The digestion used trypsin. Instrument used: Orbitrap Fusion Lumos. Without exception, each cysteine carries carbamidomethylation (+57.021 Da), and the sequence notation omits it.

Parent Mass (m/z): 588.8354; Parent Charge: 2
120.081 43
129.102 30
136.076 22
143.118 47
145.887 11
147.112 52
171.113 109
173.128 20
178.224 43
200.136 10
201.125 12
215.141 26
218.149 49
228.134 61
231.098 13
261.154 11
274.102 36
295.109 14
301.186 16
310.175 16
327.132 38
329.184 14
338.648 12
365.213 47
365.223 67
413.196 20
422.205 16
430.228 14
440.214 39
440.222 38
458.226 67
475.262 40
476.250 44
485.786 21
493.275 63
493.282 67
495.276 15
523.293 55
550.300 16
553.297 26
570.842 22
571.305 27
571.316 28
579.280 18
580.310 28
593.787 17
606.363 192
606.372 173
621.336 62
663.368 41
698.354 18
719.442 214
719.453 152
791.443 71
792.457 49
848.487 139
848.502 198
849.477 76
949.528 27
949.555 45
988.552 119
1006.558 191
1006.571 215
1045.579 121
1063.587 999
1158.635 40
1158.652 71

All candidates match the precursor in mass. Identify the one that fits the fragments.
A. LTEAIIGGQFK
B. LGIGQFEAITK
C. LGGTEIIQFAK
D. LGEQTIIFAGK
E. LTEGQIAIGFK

Answer: C

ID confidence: firm
What each peak is:
immonium F	120.081
y1-H2O	129.102
a2	143.118
y1	147.112
b2	171.113
a3	200.136
y2-NH3	201.125
y2	218.149
b3	228.134
TE internal	231.098
a4	301.186
b4	329.184
y3	365.223
a5	430.228
b5-H2O	440.214
b5	458.226
y4-NH3	476.250
y4	493.275
y9-NH3(2+)	495.276
y10-H2O(2+)	523.293
b6-H2O	553.297
b6	571.305
y5	606.363
y6	719.442
y7	848.487
y8	949.528
y9-H2O	988.552
y9	1006.558
y10-H2O	1045.579
y10	1063.587